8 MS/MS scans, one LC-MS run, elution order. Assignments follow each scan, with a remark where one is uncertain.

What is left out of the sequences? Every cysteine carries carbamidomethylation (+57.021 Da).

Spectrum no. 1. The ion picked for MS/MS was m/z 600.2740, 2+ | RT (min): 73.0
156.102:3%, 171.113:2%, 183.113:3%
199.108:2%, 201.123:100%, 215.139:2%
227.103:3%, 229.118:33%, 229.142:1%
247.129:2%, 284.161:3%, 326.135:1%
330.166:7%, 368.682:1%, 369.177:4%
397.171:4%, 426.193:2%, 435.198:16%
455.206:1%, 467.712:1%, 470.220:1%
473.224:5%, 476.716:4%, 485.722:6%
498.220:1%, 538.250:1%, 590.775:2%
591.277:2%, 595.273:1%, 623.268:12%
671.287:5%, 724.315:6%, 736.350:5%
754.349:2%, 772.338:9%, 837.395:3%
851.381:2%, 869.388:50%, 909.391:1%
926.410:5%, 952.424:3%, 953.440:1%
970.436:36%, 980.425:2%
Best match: unknown
Measured neutral mass: 1198.533 Da

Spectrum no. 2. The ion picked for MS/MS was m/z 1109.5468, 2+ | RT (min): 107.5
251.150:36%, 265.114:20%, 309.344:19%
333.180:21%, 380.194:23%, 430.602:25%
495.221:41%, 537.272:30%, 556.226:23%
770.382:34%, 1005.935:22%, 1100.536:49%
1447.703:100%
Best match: IHEDFKPGTDANEILGFGEK isolated at M+1, probability 90%
Elemental formula: C99H149N25O33
Matched intensity: 75%
Measured neutral mass: 2217.079 Da (M+1 peak)
Ions assigned: 333.180 [y3]; 537.272 [y5]; 1447.703 [y14]; 251.150 [b2]; 380.194 [b3]; 495.221 [b4]; 770.382 [b6]; 1100.536 [prec-NH3 2+]

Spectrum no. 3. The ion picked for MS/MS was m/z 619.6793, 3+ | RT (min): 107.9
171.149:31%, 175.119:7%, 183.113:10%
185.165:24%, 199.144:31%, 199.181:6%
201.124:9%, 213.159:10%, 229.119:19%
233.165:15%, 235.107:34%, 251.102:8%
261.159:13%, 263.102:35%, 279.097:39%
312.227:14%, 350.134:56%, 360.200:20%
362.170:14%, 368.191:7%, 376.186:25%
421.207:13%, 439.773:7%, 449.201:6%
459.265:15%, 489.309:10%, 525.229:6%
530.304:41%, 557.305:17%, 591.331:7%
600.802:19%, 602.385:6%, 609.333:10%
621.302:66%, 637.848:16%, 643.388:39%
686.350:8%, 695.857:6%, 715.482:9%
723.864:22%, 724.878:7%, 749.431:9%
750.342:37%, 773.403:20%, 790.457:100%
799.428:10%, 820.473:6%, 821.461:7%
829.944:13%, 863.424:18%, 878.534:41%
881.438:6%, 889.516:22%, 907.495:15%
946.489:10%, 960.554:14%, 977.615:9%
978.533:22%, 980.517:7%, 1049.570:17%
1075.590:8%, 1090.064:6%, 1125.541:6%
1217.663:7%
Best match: VVIVGN[+0.9840]GPAAASAVEAFRK, probability 98%
Elemental formula: C83H137N23O25
Matched intensity: 22%
Measured neutral mass: 1856.016 Da
Ions assigned: 261.159 [y4 2+]; 749.431 [y6]; 820.473 [y7]; 907.495 [y8]; 978.533 [y9]; 1049.570 [y10]; 1217.663 [y12]; 609.333 [y12 2+]; 637.848 [y13 2+]; 723.864 [y15 2+]; 773.403 [y16 2+]; 829.944 [y17 2+]; 199.144 [b2]; 312.227 [b3]; 686.350 [y14-H2O 2+]; 171.149 [a2]

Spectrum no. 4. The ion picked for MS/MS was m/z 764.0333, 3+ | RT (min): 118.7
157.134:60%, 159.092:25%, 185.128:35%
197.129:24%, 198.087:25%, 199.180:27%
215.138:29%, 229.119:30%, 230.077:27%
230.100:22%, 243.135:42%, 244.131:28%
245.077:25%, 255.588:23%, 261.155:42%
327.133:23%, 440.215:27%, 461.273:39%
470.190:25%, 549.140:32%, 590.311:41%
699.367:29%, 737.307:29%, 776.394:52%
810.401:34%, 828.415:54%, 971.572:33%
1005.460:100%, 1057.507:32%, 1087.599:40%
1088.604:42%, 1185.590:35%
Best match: EAEKAGIEIDEVNDWESLNK isolated at M+1, probability 90%
Elemental formula: C98H153N25O38
Matched intensity: 55%
Measured neutral mass: 2289.078 Da (M+1 peak)
Ions assigned: 261.155 [y2]; 461.273 [y4]; 590.311 [y5]; 776.394 [y6]; 1005.460 [y8]; 699.367 [b7]; 828.415 [b8]; 244.131 [y2-NH3]; 440.215 [b4-H2O]; 810.401 [b8-H2O]; 215.138 [int IE-CO]; 229.119 [int ID]; 230.077 [int ND]; 243.135 [int IE]; 245.077 [int DE]; 159.092 [Imm-W]

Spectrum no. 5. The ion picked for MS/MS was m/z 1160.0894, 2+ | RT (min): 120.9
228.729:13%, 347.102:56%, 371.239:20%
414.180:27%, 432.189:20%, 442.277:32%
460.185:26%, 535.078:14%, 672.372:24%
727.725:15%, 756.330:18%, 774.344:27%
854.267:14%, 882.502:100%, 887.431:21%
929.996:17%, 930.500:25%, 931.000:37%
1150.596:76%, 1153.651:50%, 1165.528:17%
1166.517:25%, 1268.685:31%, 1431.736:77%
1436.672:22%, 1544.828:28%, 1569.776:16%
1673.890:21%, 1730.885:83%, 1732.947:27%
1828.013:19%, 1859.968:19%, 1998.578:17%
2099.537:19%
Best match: ECGIKGEIYDSALPLTEAPVR isolated at M+1, probability 99%
Elemental formula: C101H164N26O34S
Matched intensity: 79%
Measured neutral mass: 2318.164 Da (M+1 peak)
Ions assigned: 371.239 [y3]; 442.277 [y4]; 672.372 [y6]; 882.502 [y8]; 1153.651 [y11]; 1268.685 [y12]; 1431.736 [y13]; 1544.828 [y14]; 1673.890 [y15]; 1730.885 [y16]; 929.996 [y17 2+]; 347.102 [b3]; 460.185 [b4]; 774.344 [b7]; 887.431 [b8]; 1165.528 [b10]; 1436.672 [b13]; 756.330 [b7-H2O]; 432.189 [a4]; 1150.596 [prec-H2O 2+]; 930.500 [y17 2+ M+1]; 931.000 [y17 2+ M+2]

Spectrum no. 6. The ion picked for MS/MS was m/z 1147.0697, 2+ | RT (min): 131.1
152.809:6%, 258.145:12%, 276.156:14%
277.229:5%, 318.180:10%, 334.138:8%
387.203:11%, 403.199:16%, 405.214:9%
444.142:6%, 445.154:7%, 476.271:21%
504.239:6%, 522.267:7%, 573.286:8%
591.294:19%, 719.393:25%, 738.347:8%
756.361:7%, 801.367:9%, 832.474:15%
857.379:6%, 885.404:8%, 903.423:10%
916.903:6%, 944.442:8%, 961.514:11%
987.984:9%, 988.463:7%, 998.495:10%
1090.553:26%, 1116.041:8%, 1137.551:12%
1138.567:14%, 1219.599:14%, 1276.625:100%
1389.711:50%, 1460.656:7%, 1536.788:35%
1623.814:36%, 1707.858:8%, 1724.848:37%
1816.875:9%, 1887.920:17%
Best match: LGFSYTSFLGEEEIKDTVEK isolated at M+1, probability 99%
Elemental formula: C104H158N22O36
Matched intensity: 83%
Measured neutral mass: 2292.125 Da (M+1 peak)
Ions assigned: 276.156 [y2]; 476.271 [y4]; 591.294 [y5]; 719.393 [y6]; 832.474 [y7]; 961.514 [y8]; 1090.553 [y9]; 1219.599 [y10]; 1276.625 [y11]; 1389.711 [y12]; 1536.788 [y13]; 1623.814 [y14]; 1724.848 [y15]; 1887.920 [y16]; 987.984 [y17 2+]; 318.180 [b3]; 405.214 [b4]; 756.361 [b7]; 903.423 [b8]; 1460.656 [b13]; 1816.875 [b16]; 258.145 [y2-H2O]; 573.286 [y5-H2O]; 1707.858 [y15-NH3]; 387.203 [b4-H2O]; 738.347 [b7-H2O]; 885.404 [b8-H2O]; 998.495 [b9-H2O]; 1137.551 [prec-H2O 2+]; 445.154 [int GEEE]

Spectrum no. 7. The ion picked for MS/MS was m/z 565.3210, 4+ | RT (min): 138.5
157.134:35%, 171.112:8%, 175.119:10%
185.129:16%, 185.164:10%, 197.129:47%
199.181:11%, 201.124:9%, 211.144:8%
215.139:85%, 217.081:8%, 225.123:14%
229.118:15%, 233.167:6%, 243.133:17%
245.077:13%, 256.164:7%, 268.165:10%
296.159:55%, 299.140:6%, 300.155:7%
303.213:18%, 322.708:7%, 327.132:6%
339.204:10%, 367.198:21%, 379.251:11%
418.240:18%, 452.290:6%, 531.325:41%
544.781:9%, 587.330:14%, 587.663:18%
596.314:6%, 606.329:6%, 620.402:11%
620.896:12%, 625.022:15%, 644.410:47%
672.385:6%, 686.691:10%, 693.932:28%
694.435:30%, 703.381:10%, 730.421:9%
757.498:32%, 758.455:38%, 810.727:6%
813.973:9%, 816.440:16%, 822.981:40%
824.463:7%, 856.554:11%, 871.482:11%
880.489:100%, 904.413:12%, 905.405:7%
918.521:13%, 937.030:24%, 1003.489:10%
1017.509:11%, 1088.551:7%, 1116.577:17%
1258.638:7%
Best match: EIAAIDEEFGRVAVLLLDRK isolated at M+1, probability 99%
Elemental formula: C101H169N27O31
Matched intensity: 73%
Measured neutral mass: 2257.255 Da (M+1 peak)
Ions assigned: 303.213 [y2]; 418.240 [y3]; 531.325 [y4]; 644.410 [y5]; 322.708 [y5 2+]; 757.498 [y6]; 379.251 [y6 2+]; 856.554 [y7]; 620.402 [y11 2+]; 693.932 [y12 2+]; 758.455 [y13 2+]; 822.981 [y14 2+]; 880.489 [y15 2+]; 587.330 [y15 3+]; 937.030 [y16 2+]; 625.022 [y16 3+]; 672.385 [y18 3+]; 243.133 [b2]; 813.973 [y14-H2O 2+]; 871.482 [y15-H2O 2+]; 225.123 [b2-H2O]; 296.159 [b3-H2O]; 367.198 [b4-H2O]; 215.139 [a2]; 157.134 [int IA-CO]; 171.112 [int VA]; 185.129 [int IA]; 201.124 [int ID-CO]; 217.081 [int DE-CO]; 229.118 [int ID]; 245.077 [int DE]; 256.164 [int IAA]; 300.155 [int AID]; 587.663 [y15 3+ M+1]; 694.435 [y12 2+ M+1]

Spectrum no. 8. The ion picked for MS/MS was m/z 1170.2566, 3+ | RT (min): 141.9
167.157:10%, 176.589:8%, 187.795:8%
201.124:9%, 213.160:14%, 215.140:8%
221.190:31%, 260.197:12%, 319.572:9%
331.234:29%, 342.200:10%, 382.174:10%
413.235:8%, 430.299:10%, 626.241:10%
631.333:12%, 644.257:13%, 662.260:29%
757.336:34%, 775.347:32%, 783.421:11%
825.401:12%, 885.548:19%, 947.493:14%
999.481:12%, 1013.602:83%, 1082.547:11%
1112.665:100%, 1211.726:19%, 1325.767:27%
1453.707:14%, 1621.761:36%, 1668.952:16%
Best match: SSATAEDLPDASFAGQQETYLNVVGAENVLVAIK isolated at M+1, probability 90%
Elemental formula: C153H243N39O55
Matched intensity: 62%
Measured neutral mass: 3507.748 Da (M+1 peak)
Ions assigned: 260.197 [y2]; 331.234 [y3]; 430.299 [y4]; 885.548 [y8]; 1013.602 [y10]; 1112.665 [y11]; 1211.726 [y12]; 1325.767 [y13]; 662.260 [b7]; 775.347 [b8]; 644.257 [b7-H2O]; 757.336 [b8-H2O]; 213.160 [int VL]

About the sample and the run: The sample was sourced from Aquifex aeolicus. Recorded for this sample: strain: VF5; material: cells; medium: SME mineral medium with H2/CO2 and thiosulfate; time: late exponential phase; extract: soluble fraction. The digesting enzyme was trypsin. Instrument = Q Exactive; fragmentation = HCD.